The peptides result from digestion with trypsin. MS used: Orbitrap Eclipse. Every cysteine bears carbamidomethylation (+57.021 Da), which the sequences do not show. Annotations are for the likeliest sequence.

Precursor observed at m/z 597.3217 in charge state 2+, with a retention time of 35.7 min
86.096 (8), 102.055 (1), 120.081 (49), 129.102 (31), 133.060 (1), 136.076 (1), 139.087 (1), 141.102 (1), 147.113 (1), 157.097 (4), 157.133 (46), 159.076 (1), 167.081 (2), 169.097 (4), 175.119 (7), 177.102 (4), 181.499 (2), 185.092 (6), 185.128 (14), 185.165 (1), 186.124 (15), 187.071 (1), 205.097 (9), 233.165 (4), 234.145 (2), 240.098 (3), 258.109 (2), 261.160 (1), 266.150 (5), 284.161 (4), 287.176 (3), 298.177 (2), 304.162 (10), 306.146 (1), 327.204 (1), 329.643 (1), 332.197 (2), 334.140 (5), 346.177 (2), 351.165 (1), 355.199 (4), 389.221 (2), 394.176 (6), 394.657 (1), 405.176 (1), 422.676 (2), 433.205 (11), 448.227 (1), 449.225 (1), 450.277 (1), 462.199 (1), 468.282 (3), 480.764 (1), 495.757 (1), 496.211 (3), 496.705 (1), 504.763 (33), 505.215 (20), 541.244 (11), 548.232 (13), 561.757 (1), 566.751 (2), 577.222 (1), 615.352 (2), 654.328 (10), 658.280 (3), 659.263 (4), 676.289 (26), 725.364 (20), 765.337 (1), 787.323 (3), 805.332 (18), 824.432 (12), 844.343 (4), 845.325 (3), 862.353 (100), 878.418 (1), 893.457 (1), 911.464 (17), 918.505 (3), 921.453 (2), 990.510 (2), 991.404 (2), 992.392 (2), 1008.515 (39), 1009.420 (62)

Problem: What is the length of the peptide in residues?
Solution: Its length is 11 residues.

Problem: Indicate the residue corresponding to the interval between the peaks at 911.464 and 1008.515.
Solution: Spacing 97.051 -> proline (P), residue mass 97.053.

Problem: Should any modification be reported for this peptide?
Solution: Nope.

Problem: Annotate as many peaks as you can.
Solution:
immonium L/I	86.096
immonium F	120.081
y1-H2O	129.102
y1	147.113
b2-NH3	169.097
b2	186.124
y2	234.145
b3-NH3	266.150
internal PSV	284.161
b7^2+	327.204
internal ALF	332.197
internal PSVA	355.199
y3	394.176
internal PSVAL	468.282
y9-H2O^2+	495.757
y9^2+	504.763
y4	541.244
internal PSVALF	615.352
y5	654.328
y6	725.364
y7	824.432
y8-H2O	893.457
y8	911.464
y9-H2O	990.510
y9	1008.515

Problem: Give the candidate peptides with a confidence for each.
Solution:
- GKPSVALFCSK (near certain)

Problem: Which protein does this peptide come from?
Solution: Photosynthetic NDH subunit of subcomplex B 1 (KIW84_076945, A0A9D4VZ51, Pisum sativum), residues 412 to 422.

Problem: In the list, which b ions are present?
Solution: b2 and b7.

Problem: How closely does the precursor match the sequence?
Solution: The m/z should be 597.3210 in theory, so the error is +1.2 ppm.

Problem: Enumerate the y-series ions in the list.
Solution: y1, y2, y3, y4, y5, y6, y7, y8 and y9.